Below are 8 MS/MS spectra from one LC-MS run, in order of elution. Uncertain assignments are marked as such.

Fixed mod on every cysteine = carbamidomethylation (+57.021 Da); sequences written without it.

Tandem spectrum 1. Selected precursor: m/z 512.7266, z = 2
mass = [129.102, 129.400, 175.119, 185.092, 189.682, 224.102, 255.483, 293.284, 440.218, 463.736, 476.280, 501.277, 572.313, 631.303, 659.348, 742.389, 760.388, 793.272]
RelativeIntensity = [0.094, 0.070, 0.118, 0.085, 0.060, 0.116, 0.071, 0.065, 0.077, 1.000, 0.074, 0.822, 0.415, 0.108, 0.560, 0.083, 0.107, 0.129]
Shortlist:
* S(+79.97)PTSAPTQR - 0.90
* SPT(+79.97)SAPTQR - 0.05
The fragments leave the site open.
Explained intensity: 77%; Protein match: Tensin-2 (TNS2, Q63HR2); Position in protein: 931-939; Organism: Homo sapiens
Fragment ions, assuming the first:
* 175.119 = y1
* 463.736 = prec-H3PO4^2
* 501.277 = y4
* 572.313 = y5
* 659.348 = y6
* 742.389 = y7-H2O
* 760.388 = y7

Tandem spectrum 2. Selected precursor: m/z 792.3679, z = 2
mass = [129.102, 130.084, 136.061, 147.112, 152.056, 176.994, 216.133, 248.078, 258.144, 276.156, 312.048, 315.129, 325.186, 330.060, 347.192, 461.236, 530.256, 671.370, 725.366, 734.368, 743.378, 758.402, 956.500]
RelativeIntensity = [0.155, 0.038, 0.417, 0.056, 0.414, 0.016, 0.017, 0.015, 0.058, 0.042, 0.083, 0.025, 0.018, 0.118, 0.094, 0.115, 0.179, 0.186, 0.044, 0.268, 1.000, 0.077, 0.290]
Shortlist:
* KSSTGS(+79.97)PTSPLNAEK - 0.70
* KSS(+79.97)TGSPTSPLNAEK - 0.20
* KSST(+79.97)GSPTSPLNAEK - 0.10
The fragments leave the site open.
Protein match: Myosin light chain kinase, smooth muscle (MYLK, Q15746); Position in protein: 1771-1785; Organism: Homo sapiens
Fragment ions, assuming the first:
* 129.102 = y1-H2O
* 130.084 = y1-NH3
* 147.112 = y1
* 216.133 = b2
* 258.144 = y2-H2O
* 276.156 = y2
* 315.129 = internal NAE
* 325.186 = internal PLN
* 347.192 = y3
* 461.236 = b5
* 530.256 = b6-H3PO4
* 671.370 = y6
* 743.378 = prec-H3PO4^2
* 758.402 = y7
* 956.500 = y9

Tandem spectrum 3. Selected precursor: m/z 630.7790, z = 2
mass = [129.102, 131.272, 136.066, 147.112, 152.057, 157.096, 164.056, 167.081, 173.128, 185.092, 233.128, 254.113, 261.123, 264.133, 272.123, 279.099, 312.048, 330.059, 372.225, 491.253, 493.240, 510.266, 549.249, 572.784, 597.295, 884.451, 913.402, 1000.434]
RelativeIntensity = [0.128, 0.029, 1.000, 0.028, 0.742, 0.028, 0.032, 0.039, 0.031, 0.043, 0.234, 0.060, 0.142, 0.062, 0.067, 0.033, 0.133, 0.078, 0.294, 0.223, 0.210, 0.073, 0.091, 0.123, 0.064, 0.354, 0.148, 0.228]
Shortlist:
* YPSSISSS(+79.97)PQK - 0.55
* YPSSIS(+79.97)SSPQK - 0.25
* YPSSISS(+79.97)SPQK - 0.10
* YPSS(+79.97)ISSSPQK - 0.10
The fragments leave the site open.
Protein match: Ubiquitin-associated protein 2-like (UBAP2L, Q14157); Position in protein: 602-612; Organism: Homo sapiens
Fragment ions, assuming the first:
* 129.102 = y1-H2O
* 147.112 = y1
* 233.128 = a2
* 254.113 = internal PSS-H2O
* 261.123 = b2
* 272.123 = internal PSS
* 372.225 = y3
* 549.249 = y10^2
* 913.402 = y8
* 1000.434 = y9

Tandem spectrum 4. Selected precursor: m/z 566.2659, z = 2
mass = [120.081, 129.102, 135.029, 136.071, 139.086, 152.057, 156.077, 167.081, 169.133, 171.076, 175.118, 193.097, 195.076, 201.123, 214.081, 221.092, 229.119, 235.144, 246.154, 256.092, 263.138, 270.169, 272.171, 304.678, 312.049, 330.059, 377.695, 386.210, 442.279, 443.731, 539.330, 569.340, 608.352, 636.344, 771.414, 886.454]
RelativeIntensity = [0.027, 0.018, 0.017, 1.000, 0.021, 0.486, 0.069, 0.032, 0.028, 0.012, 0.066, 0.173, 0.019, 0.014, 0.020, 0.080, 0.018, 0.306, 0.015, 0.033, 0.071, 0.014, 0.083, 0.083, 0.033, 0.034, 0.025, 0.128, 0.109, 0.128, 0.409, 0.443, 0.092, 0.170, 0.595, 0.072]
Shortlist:
* VYYS(+79.97)PPVAR - 0.98
Explained intensity: 38%; Protein match: Microtubule cross-linking factor 2 (MTCL2, O94964); Position in protein: 1252-1260; Organism: Homo sapiens
Fragment ions:
* 175.118 = y1
* 235.144 = a2
* 246.154 = y2
* 263.138 = b2
* 270.169 = y5^2
* 304.678 = y6-H3PO4^2
* 386.210 = y7-H3PO4^2
* 442.279 = y4
* 539.330 = y5
* 608.352 = y6-H3PO4
* 771.414 = y7-H3PO4

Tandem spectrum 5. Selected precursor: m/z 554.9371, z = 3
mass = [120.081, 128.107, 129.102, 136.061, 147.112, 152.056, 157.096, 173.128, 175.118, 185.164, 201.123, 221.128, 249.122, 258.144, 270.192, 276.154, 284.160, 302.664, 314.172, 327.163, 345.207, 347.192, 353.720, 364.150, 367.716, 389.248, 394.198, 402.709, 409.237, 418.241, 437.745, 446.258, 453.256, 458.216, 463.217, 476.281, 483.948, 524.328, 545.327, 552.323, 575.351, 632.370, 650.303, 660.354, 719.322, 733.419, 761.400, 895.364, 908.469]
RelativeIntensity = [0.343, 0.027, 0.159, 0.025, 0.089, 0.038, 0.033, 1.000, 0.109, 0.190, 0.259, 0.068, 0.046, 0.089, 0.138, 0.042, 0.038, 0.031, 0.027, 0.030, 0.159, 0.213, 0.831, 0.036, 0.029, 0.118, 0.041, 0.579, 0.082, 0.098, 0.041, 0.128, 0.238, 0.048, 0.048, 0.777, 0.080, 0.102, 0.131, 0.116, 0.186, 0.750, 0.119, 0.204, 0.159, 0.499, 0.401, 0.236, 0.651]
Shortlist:
* RLS(+79.97)NVS(+79.97)LTGVSTIR - 0.99
Explained intensity: 33%; Protein match: Serine/threonine-protein kinase D1 (PRKD1, Q15139); Position in protein: 203-216; Organism: Homo sapiens
Fragment ions:
* 175.118 = y1
* 258.144 = internal TGV
* 270.192 = b2
* 389.248 = y3
* 453.256 = b4-H3PO4
* 476.281 = y4
* 552.323 = b5-H3PO4
* 575.351 = y5
* 632.370 = y6
* 650.303 = b5
* 719.322 = b6-H3PO4
* 733.419 = y7
Apparently also in the isolation window: SLFTDVVAEK, charge 2, m/z 554.80; its peaks: y1 147.112, b2 201.123, y2 276.154, y3 347.192, y4 446.258, y5 545.327, y6 660.354, y7 761.400, y8 908.469

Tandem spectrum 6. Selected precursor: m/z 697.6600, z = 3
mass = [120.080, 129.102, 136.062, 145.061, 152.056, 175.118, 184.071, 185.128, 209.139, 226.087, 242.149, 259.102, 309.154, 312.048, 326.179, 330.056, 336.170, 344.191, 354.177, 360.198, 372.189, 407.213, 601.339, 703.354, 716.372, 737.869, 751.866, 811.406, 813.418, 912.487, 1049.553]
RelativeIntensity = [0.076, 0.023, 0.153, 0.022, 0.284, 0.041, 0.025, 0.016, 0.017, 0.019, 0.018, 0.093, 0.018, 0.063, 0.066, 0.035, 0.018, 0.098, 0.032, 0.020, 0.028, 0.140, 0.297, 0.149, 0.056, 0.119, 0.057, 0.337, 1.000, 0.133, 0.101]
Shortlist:
* GSGGLFS(+79.97)PSTAHVPDGALGQR - 0.98
Explained intensity: 79%; Protein match: 182 kDa tankyrase-1-binding protein (TNKS1BP1, Q9C0C2); Position in protein: 1023-1043; Organism: Homo sapiens
Fragment ions:
* 120.080 = immonium F
* 145.061 = b2
* 175.118 = y1
* 184.071 = b3-H2O
* 185.128 = internal AL
* 242.149 = internal GAL
* 259.102 = b4
* 344.191 = a5
* 354.177 = b5-H2O
* 360.198 = y3
* 372.189 = b5
* 407.213 = y8^2
* 601.339 = y6
* 703.354 = y14^2
* 716.372 = y7
* 737.869 = y15-H3PO4^2
* 811.406 = y16-H3PO4^2
* 813.418 = y8
* 912.487 = y9
* 1049.553 = y10

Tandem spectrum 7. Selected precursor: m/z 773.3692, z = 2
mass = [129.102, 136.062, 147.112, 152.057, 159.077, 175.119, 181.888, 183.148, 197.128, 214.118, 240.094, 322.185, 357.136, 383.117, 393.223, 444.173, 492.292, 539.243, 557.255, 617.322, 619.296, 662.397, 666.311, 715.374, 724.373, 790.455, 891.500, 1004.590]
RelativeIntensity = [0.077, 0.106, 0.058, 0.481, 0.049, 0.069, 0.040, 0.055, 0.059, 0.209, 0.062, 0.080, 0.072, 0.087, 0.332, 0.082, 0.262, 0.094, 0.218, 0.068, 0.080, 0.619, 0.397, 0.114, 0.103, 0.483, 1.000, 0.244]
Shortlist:
* ASDTS(+79.97)LTQGIVAFR - 0.50
* ASDT(+79.97)SLTQGIVAFR - 0.45
The fragments leave the site open.
Protein match: Serine/threonine-protein kinase SIK2 (SIK2, Q9H0K1); Position in protein: 586-599; Organism: Homo sapiens
Fragment ions, assuming the first:
* 159.077 = b2
* 175.119 = y1
* 322.185 = y2
* 357.136 = b4-H2O
* 393.223 = y3
* 444.173 = b5-H3PO4
* 492.292 = y4
* 557.255 = b6-H3PO4
* 662.397 = y6
* 724.373 = prec-H3PO4^2
* 790.455 = y7
* 891.500 = y8
* 1004.590 = y9

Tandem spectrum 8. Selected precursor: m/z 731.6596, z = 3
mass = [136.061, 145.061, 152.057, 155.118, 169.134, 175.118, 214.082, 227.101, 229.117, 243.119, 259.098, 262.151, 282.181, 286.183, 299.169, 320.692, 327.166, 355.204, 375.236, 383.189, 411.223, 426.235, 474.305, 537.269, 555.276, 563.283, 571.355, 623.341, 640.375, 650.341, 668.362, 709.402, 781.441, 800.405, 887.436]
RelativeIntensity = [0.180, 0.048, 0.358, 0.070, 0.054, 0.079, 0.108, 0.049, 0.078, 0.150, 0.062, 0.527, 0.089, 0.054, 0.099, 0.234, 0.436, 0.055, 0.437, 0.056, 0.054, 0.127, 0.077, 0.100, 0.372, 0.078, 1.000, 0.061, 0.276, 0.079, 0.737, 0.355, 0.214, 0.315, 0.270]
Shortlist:
* SGS(+79.97)IVELIAGGGSSCS(+79.97)PVLSR - 0.60
* S(+79.97)GSIVELIAGGGSSCS(+79.97)PVLSR - 0.40
The fragments leave the site open.
Protein match: Huntingtin (HTT, P42858); Position in protein: 417-437; Organism: Homo sapiens
Fragment ions, assuming the first:
* 145.061 = b2
* 175.118 = y1
* 214.082 = b3-H3PO4
* 229.117 = internal VE
* 262.151 = y2
* 286.183 = y5^2
* 320.692 = y6-H3PO4^2
* 327.166 = b4-H3PO4
* 375.236 = y3
* 426.235 = b5-H3PO4
* 474.305 = y4
* 555.276 = b6-H3PO4
* 571.355 = y5
* 640.375 = y6-H3PO4
* 668.362 = b7-H3PO4
* 781.441 = b8-H3PO4
* 800.405 = y7-H3PO4
* 887.436 = y8-H3PO4

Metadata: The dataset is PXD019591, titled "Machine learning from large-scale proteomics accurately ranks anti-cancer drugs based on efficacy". Sample species: Homo sapiens. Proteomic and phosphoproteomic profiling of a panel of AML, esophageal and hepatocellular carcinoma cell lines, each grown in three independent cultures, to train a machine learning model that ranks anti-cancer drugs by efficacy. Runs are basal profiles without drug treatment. Sample conditions: material: cancer cell line. Proteolysis was carried out with trypsin. Tandem mass spectra were obtained on Q Exactive Plus.